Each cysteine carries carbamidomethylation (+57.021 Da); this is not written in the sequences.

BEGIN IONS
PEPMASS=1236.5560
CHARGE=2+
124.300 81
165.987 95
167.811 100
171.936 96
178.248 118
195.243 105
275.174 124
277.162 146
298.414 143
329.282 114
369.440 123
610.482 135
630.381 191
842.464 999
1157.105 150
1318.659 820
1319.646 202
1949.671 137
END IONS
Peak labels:
275.174  y2 +QK
630.381  y5 +LLE
842.464  y7 +PD
1318.659  y11
Peptide: GGNYCVLQM[Oxidation]DPSYEPDLLEQK
Confidence: toss-up
Measured neutral mass: 2471.097 Da

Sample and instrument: Organisms in this study: Spodoptera frugiperda and Trichoplusia ni. Sample conditions: strain: High Five; material: cells; extract: tryptic peptides, high pH reversed-phase prefractionated; method: MaxQuant Andromeda peak list, HCD FTMS. Protein cleavage by trypsin. Peaks come from MaxQuant's processed lists, in which most multiply charged fragments are given as 1+.